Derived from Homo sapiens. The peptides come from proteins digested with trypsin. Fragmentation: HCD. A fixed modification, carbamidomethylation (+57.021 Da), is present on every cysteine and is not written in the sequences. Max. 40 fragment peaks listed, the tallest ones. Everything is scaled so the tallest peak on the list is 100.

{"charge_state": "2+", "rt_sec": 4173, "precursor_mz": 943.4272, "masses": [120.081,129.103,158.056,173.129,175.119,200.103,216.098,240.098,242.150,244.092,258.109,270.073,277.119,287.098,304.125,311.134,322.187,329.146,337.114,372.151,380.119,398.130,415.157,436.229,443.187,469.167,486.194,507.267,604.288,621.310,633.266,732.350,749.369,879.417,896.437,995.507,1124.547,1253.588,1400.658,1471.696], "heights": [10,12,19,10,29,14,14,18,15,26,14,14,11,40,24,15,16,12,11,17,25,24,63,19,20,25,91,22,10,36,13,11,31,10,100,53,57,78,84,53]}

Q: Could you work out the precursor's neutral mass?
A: Computed: 1884.840 Da. Method: (m/z − 1.00728) × 2.

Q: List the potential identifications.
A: [+43.0058]-NEQAFEEVFQNANFR (confidence 99%)

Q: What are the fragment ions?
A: 120.08 -> F immonium, 158.06 -> b1, 175.12 -> y1, 200.10 -> QA internal, 240.10 -> EQ-H2O internal, 258.11 -> EQ internal, 270.07 -> b2-NH3, 277.12 -> FE internal, 287.10 -> b2, 311.13 -> EQA-H2O internal, 322.19 -> y2, 329.15 -> EQA internal, 398.13 -> b3-NH3, 415.16 -> b3, 436.23 -> y3, 469.17 -> b4-NH3, 486.19 -> b4, 507.27 -> y4, 604.29 -> y5-NH3, 621.31 -> y5, 633.27 -> b5, 749.37 -> y6, 879.42 -> y7-NH3, 896.44 -> y7, 995.51 -> y8, 1124.55 -> y9, 1253.59 -> y10, 1400.66 -> y11, 1471.70 -> y12

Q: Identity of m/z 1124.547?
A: The signal at m/z 1124.547 corresponds to y9, namely the last 9 residues (EVFQNANFR), charge 1+.

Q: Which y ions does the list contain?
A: y1, y2, y3, y4, y5, y6, y7, y8, y9, y10, y11 and y12.